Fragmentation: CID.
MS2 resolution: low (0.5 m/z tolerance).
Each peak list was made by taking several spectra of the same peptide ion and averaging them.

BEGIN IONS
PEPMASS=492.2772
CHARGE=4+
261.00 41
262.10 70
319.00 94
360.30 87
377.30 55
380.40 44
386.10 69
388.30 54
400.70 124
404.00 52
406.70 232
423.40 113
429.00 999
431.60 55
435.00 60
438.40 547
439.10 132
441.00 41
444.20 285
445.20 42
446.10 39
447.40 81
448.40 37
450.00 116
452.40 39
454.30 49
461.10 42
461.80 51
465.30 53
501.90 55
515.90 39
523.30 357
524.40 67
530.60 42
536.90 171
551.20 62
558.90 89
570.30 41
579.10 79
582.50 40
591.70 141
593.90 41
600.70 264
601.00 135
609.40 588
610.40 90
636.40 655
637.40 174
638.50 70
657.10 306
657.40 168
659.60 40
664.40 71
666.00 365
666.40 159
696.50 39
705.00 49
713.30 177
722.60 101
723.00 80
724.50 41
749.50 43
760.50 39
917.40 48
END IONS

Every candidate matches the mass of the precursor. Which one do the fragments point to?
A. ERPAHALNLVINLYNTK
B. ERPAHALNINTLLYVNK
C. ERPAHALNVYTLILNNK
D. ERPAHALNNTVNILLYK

The peptide is ERPAHALNINTLLYVNK (B). Ion matches (b and y): 8 for A, 18 for B, 6 for C and 8 for D.

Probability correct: 99%
Ions assigned: {"y_3": 360.30, "y_4": 523.30, "y_5": 636.40, "y_5^2+": 319.00, "y_6": 749.50, "b_4": 454.30, "b_9^2+": 501.90, "b_10^2+": 558.90, "b_11^2+": 609.40, "b_11^3+": 406.70, "b_12^2+": 666.00, "b_13^2+": 722.60, "b_12-H2O^2+": 657.10, "y_4 13C": 524.40, "y_5 13C": 637.40}